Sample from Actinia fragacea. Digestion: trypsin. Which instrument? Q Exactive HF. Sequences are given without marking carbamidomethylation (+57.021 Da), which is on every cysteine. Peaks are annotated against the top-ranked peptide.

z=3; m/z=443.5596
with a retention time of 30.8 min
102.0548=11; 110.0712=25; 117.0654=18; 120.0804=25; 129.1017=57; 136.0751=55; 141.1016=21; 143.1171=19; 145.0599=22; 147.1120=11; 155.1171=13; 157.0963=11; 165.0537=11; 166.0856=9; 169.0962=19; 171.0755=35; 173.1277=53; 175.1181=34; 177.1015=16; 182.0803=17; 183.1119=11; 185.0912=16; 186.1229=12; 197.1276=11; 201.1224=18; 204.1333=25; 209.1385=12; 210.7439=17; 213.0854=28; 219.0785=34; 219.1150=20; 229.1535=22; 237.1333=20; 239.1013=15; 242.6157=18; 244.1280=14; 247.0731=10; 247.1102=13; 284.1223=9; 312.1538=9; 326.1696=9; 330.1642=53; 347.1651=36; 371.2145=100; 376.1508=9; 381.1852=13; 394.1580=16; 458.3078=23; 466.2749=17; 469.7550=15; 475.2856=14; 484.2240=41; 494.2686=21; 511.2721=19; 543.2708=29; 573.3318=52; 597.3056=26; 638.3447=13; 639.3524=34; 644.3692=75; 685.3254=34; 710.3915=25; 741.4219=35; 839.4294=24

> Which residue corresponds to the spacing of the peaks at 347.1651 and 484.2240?
Peak-to-peak difference 137.0589; matches histidine (H), residue mass 137.0589.

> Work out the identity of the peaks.
175.1181: y1 +R; 347.1651: y3 +GD; 484.2240: y4 +H; 242.6157: y4(2+); 597.3056: y5 +L; 710.3915: y6 +L; 839.4294: y7 +E; 469.7550: y8(2+) +V; 543.2708: y9(2+) +M(+15.99); 145.0599: b2 +SG; 244.1280: b3 +V; 511.2721: y9-64(2+); 117.0654: a2; 376.1508: internal-M(+15.99)VE; 102.0548: immonium E; 110.0712: immonium H

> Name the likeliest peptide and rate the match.
- SGVM(+15.99)VELLHGDR: 0.99

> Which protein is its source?
UPF0577 protein KIAA1324-like (LOC116295656, A0A6P8HVN7, Actinia tenebrosa), residues 799 to 810.